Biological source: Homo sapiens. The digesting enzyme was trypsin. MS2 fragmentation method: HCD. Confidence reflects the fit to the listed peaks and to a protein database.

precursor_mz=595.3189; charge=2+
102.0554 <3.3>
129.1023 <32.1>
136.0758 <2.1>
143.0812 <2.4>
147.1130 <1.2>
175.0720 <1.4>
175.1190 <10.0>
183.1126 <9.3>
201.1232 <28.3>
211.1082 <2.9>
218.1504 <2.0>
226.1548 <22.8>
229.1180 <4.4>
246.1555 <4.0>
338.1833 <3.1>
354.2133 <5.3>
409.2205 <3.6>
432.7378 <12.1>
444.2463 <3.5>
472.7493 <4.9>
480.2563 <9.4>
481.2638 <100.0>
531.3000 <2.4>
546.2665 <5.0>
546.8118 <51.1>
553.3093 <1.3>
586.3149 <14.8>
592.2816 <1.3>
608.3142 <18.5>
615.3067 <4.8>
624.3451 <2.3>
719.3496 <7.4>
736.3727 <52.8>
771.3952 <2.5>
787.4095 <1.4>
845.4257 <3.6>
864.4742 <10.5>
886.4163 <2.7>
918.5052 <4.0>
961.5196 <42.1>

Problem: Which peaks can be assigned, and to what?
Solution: 175.1190 [y1] | 338.1833 [y2] | 409.2205 [y3] | 480.2563 [y4] | 608.3142 [y5] | 736.3727 [y6] | 864.4742 [y7] | 432.7378 [y7^2] | 961.5196 [y8] | 481.2638 [y8^2] | 229.1180 [b2] | 719.3496 [y6-NH3] | 472.7493 [y8-NH3^2] | 211.1082 [b2-H2O] | 102.0554 [a1] | 201.1232 [a2] | 586.3149 [precursor-H2O^2] | 143.0812 [AA internal] | 226.1548 [PK internal] | 354.2133 [PKQ internal] | 553.3093 [PKQQA internal] | 624.3451 [PKQQAA internal] | 136.0758 [immonium Y]

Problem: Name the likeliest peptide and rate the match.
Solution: EVPKQQAAYR, 99%